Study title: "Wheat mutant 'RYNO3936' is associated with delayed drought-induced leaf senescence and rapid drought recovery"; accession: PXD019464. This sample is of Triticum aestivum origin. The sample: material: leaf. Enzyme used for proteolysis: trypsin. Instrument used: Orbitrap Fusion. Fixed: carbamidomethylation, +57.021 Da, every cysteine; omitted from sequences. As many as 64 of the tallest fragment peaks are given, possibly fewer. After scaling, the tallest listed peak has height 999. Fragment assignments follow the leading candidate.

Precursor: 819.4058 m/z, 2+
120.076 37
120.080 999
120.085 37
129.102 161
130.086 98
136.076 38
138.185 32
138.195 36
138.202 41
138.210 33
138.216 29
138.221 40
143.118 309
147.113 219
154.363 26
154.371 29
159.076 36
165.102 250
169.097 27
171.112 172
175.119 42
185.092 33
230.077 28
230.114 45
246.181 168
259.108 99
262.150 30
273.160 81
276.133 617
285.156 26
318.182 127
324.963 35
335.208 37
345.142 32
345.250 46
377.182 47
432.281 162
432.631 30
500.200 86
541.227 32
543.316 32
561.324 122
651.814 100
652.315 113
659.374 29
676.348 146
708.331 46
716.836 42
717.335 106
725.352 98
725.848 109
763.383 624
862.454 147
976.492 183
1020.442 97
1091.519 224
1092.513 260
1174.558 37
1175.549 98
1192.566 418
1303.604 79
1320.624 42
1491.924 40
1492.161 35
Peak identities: 147.11: y(1); 246.18: y(2); 345.25: y(3); 432.28: y(4); 561.32: y(5); 676.35: y(6); 763.38: y(7); 862.45: y(8); 976.49: y(9); 1091.52: y(10); 1192.57: y(11); 1320.62: y(12); 171.11: b(2); 318.18: b(3); 129.10: y(1)-H2O; 130.09: y(1)-NH3; 543.32: y(5)-H2O; 1174.56: y(11)-H2O; 1175.55: y(11)-NH3; 1303.60: y(12)-NH3; 651.81: y(12)-H2O^2+; 725.35: y(13)-H2O^2+; 143.12: a(2); 230.08: internal DN; 230.11: internal QT; 276.13: internal FQ; 345.14: internal QTD; 377.18: internal FQT; 120.08: Imm-F; 652.32: y(12)-H2O^2+ isotope; 725.85: y(13)-H2O^2+ isotope; 1092.51: y(10) isotope
Peptide matches: {"GIFQTDNVSDESVVK": "very high, 99%"}
Modifications: none
Elemental formula: C70H112N18O27
Precursor error: +1.6 ppm
Intensity explained: 79%
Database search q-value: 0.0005